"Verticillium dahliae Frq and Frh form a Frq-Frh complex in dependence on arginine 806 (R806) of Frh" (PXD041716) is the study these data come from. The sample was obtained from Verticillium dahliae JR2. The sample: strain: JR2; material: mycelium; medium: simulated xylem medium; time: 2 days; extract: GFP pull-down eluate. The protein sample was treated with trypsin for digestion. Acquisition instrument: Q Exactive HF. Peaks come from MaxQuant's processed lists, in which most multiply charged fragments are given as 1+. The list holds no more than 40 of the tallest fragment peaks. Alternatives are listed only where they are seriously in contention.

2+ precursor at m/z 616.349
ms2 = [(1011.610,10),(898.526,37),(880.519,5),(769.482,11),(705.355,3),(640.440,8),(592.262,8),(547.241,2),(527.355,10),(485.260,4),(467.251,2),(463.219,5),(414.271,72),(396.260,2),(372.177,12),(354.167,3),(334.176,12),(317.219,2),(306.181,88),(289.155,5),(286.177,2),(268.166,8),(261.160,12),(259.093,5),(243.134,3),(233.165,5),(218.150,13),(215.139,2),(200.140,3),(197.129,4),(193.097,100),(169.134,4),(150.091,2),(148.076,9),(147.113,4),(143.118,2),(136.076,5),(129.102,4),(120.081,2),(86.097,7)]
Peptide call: (+57.02)-YLEELLPVAK, strong
PTMs: carbamidomethylation on the N-terminus | Explained intensity: 91% | Bonds covered: 9 of 9 | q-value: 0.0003 | From protein: NADP-dependent oxidoreductase domain-containing protein (BJF96_g9469, A0A2J8DSQ4) | Residues: 170-179 | Residues the ladder does not order: none
Fragment annotation: 147.113 -> y1+ | 218.150 -> y2+ | 317.219 -> y3+ | 414.271 -> y4+ | 527.355 -> y5+ | 640.440 -> y6+ | 769.482 -> y7+ | 898.526 -> y8+ | 1011.610 -> y9+ | 334.176 -> b2+ | 463.219 -> b3+ | 592.262 -> b4+ | 129.102 -> y1-H2O+ | 200.140 -> y2-H2O+ | 396.260 -> y4-H2O+ | 880.519 -> y8-H2O+ | 193.097 -> a1+ | 306.181 -> a2+ | 169.134 -> internal-PV-CO | 197.129 -> internal-PV | 215.139 -> internal-LE-CO | 243.134 -> internal-LE | 259.093 -> internal-EE | 268.166 -> internal-PVA | 354.167 -> internal-LEE-H2O | 372.177 -> internal-LEE | 485.260 -> internal-LEEL | 86.097 -> imm. L/I | 136.076 -> imm. Y